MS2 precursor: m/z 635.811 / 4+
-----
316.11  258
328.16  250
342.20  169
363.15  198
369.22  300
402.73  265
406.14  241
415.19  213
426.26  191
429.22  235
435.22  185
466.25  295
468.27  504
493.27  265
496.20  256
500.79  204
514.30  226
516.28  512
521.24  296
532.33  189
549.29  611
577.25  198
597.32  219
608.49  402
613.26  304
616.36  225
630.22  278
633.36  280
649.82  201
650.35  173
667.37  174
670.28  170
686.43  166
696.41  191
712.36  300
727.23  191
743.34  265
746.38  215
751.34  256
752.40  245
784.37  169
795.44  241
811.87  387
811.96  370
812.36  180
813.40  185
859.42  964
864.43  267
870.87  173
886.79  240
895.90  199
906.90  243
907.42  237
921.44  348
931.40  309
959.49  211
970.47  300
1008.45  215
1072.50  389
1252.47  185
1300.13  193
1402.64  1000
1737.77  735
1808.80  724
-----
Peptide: VVTVFSVADGYSENNVFYGHHAK 0.90
Elemental formula: C116H166N30O35; Explained intensity: 24%; Backbone bonds with an ion: 7 of 22; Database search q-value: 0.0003; Residues the ladder does not order: V1-S6, G10-V16, G19-K23
Peaks accounted for: [(549.29, "y5"), (712.36, "y6 +Y"), (859.42, "y7 +F"), (811.87, "y14++"), (1737.77, "y15 +D"), (1808.80, "y16 +A"), (633.36, "b6"), (895.90, "y16-H2O++"), (328.16, "internal NNV")]

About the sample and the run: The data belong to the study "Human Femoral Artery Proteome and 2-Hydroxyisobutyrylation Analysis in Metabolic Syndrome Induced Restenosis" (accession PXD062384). In terms of species, the sample is from Homo sapiens. Tissue ground in liquid nitrogen, lysed in Triton X-100 buffer with protease inhibitors, acetone precipitated, trypsin digested, reduced and alkylated, desalted on Strata X SPE; Khib peptide enrichment for the modification analysis; timsTOF Pro LC-MS/MS. Protein cleavage by trypsin. Which instrument? timsTOF Pro. Multiply charged fragments may be listed at their singly charged m/z, since the data were charge-deconvoluted.